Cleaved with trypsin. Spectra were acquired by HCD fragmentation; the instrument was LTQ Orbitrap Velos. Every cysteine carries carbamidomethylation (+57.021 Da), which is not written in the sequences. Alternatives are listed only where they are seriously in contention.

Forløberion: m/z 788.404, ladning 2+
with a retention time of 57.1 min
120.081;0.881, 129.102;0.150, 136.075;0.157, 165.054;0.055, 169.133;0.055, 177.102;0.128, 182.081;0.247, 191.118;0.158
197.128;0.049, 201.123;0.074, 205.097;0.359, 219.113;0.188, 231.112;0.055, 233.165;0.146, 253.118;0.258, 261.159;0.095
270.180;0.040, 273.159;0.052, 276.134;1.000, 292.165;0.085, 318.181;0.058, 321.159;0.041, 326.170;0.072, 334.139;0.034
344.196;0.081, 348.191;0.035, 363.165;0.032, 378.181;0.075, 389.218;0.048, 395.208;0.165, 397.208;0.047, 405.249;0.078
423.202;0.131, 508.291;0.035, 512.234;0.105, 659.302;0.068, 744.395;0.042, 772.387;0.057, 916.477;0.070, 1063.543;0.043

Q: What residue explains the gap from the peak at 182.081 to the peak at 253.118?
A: gap=71.037; residue=alanine (A); residue mass=71.037

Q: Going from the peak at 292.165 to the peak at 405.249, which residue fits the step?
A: Gap: 113.084 | Match: leucine or isoleucine (L/I) | Residue mass: 113.084

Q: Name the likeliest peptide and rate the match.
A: YKIPVEADFLFAY
Match confidence: 99%
Other candidates: n/a

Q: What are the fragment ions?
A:
  120.08 imm. F
  136.08 imm. Y
  182.08 y1
  253.12 y2
  292.17 b2
  326.17 int(PVE)
  334.14 int(ADF)
  397.21 int(PVEA)
  405.25 b3
  512.23 int(PVEAD)
  659.30 int(PVEADF)
  916.48 b8
  1063.54 b9

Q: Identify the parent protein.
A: Caspase-7 (CASP7, P55210), residues 211 to 223.

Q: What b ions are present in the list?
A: b2, b3, b8 and b9.